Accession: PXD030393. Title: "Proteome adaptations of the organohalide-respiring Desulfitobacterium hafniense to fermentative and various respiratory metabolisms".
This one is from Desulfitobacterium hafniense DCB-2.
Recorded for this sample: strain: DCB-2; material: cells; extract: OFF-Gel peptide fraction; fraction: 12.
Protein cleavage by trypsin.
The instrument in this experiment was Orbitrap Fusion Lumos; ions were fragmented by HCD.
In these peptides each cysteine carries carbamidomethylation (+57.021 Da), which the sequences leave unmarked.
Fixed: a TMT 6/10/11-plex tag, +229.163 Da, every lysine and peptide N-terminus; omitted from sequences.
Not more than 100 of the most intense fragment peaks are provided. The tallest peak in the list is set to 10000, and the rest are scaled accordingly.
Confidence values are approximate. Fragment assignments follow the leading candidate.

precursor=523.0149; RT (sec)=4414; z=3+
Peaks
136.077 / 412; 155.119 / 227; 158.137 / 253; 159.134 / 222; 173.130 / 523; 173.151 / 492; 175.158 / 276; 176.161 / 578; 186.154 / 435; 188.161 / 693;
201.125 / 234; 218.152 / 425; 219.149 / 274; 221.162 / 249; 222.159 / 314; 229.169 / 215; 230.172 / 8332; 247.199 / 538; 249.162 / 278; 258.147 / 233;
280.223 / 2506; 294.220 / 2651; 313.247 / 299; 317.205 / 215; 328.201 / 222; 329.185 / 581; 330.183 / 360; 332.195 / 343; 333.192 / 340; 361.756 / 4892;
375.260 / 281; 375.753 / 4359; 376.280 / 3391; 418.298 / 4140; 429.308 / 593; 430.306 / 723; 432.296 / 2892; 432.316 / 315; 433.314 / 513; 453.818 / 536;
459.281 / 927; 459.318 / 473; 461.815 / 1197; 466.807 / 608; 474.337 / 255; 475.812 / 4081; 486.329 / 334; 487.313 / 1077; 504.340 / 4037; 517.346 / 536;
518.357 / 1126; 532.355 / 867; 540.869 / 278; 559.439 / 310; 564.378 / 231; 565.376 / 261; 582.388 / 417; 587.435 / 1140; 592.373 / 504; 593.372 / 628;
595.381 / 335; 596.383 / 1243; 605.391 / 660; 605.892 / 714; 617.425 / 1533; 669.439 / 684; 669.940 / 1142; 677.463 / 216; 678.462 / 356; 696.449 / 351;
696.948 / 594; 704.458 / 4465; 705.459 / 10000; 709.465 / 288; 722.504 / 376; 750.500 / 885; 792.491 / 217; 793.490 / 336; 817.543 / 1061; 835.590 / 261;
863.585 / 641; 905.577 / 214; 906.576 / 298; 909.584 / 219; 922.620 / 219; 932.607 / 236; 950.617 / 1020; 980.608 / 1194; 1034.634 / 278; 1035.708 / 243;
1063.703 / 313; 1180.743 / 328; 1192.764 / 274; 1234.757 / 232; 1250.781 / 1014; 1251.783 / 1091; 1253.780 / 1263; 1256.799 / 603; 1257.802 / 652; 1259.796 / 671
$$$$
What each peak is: 376.280 (y1 +K), 504.340 (y2 +Q), 617.425 (y3 +I), 704.458 (y4 +S), 817.543 (y5 +I), 980.608 (y6 +Y), 587.435 (b1 +K), 294.220 (b1^2), 750.500 (b2 +Y), 375.753 (b2^2), 863.585 (b3 +I), 432.296 (b3^2), 950.617 (b4 +S), 475.812 (b4^2), 1063.703 (b5 +I), 532.355 (b5^2), 596.383 (b6^2 +Q), 486.329 (y2-H2O), 487.313 (y2-NH3), 932.607 (b4-H2O), 466.807 (b4-H2O^2), 559.439 (a1), 722.504 (a2), 835.590 (a3), 922.620 (a4), 1035.708 (a5), 517.346 (precursor-NH3^3), 329.185 (internal SIQ), 136.077 (imm. Y), 230.172 (cleaved tag)
Best candidate: KYISIQK
Confidence: near certain
PTMs: only the fixed ones
Calculated mass: 1566.0113 Da
Backbone bonds with an ion: 6 of 6
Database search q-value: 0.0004
Neutral mass: 1566.023 Da